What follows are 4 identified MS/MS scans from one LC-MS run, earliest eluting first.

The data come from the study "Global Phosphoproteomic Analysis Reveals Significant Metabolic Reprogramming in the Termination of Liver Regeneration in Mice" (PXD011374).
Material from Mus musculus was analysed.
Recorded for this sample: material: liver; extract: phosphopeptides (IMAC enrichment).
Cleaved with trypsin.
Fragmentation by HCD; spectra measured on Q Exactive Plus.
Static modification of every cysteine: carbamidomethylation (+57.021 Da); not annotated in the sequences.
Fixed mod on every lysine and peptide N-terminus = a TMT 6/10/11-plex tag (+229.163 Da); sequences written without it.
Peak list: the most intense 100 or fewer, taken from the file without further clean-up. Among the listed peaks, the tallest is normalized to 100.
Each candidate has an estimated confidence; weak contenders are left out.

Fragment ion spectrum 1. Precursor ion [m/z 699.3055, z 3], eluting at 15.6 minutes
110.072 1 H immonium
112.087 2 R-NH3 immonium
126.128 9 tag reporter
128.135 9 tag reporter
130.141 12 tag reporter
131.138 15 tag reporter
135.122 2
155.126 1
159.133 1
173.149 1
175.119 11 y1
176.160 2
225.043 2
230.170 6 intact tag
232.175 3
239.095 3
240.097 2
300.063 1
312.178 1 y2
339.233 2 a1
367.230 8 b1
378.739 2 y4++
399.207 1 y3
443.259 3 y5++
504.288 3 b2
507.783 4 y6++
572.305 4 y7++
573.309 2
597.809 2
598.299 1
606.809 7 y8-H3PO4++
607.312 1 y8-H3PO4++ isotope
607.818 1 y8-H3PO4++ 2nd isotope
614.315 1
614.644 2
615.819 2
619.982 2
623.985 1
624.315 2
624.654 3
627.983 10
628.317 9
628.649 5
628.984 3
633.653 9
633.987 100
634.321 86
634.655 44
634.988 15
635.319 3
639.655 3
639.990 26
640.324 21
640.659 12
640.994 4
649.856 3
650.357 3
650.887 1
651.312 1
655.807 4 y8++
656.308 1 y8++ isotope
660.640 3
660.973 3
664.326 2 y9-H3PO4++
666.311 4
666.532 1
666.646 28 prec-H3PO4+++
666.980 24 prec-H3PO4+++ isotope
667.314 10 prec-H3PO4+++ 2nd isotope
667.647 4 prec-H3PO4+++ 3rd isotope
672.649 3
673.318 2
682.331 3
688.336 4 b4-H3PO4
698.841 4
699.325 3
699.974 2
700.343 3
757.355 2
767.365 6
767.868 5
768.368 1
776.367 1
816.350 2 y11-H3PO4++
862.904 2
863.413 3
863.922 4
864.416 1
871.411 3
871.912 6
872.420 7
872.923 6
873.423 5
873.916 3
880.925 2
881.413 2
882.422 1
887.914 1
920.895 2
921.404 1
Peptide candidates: {"HHS(ph)DS(ph)EEEKSHR": "99%"}
Precursor error: +0.9 ppm
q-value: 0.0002

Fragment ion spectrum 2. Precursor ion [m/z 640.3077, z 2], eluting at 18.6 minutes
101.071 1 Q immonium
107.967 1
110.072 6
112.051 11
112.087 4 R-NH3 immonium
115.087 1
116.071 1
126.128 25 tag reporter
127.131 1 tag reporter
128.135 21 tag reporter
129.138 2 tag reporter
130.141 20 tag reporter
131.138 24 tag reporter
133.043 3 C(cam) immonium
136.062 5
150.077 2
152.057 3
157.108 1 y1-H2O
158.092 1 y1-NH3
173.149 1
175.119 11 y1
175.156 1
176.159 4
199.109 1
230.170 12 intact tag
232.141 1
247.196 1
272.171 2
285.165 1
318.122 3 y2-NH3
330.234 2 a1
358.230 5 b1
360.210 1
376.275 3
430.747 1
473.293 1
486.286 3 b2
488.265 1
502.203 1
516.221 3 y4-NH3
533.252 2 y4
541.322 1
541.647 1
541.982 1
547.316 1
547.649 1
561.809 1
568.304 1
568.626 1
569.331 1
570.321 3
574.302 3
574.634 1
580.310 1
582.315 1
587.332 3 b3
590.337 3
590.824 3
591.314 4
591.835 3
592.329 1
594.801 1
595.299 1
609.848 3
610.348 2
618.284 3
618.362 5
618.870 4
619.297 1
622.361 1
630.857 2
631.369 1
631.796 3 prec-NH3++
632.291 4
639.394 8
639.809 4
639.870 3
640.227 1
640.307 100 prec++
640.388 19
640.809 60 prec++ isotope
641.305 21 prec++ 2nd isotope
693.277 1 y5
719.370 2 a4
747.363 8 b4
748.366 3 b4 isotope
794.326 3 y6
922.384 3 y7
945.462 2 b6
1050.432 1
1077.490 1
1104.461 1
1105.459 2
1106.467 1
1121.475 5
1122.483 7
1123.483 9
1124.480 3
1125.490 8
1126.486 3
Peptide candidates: {"QQTCPTCR": "99%"}
Precursor error: -0.3 ppm
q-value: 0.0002

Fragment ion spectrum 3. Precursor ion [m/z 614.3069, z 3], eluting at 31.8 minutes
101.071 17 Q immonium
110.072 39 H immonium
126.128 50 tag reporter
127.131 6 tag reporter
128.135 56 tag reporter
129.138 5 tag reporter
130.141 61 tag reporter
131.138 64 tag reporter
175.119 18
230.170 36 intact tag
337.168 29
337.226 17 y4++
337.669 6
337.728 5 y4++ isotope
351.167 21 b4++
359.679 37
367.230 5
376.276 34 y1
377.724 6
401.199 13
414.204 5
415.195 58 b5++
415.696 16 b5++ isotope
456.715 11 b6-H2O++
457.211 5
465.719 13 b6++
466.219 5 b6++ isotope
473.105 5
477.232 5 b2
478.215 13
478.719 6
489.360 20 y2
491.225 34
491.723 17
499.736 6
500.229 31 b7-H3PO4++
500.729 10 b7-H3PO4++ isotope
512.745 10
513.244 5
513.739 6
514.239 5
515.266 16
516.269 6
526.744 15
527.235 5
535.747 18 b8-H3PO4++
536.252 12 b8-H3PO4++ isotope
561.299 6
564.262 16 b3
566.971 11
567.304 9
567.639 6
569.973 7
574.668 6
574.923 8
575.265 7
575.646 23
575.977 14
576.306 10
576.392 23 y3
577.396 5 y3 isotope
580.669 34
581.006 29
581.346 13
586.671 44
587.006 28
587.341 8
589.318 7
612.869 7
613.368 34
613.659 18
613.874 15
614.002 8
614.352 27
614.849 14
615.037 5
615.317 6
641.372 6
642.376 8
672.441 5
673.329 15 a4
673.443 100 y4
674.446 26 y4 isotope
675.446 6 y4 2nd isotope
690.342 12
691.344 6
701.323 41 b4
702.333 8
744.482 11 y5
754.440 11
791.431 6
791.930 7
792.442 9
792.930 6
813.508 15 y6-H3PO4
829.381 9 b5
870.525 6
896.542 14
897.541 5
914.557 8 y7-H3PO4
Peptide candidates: {"SCSHQTS(ph)APSLK": "95%", "SCSHQT(ph)SAPSLK": "5%"}
Precursor error: +1.8 ppm
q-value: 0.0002

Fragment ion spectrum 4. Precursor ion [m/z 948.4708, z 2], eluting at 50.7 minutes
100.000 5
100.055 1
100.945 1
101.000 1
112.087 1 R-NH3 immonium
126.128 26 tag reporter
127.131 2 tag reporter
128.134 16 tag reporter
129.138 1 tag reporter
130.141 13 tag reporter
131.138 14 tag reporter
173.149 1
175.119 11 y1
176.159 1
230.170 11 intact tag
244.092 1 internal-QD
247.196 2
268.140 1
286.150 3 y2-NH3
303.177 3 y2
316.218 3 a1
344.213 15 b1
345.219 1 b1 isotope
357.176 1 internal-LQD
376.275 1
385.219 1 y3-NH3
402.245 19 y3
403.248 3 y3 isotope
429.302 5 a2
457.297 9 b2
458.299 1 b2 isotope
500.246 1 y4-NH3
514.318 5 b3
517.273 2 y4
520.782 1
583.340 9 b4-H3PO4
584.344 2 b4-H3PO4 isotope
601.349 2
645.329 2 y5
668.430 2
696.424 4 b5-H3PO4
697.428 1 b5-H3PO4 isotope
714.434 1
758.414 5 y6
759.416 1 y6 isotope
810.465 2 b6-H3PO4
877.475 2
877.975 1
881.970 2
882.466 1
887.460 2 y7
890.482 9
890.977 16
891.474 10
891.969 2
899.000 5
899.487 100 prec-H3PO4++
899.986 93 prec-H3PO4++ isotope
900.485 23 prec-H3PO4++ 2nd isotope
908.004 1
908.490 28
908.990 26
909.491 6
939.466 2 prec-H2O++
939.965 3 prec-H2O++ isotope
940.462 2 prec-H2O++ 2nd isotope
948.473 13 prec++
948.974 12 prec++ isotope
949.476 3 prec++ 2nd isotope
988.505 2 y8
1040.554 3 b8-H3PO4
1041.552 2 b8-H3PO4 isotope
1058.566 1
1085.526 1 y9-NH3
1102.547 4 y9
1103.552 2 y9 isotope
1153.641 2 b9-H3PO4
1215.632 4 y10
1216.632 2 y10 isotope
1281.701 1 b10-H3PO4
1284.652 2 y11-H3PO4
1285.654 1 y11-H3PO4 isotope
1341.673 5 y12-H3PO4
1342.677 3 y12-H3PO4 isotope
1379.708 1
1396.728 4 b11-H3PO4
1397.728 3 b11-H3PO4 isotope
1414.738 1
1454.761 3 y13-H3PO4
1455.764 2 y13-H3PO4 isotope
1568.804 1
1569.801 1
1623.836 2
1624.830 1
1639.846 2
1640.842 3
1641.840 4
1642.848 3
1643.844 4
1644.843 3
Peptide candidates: {"NLGS(ph)INTELQDVQR": "99%"}
Precursor error: -4.3 ppm
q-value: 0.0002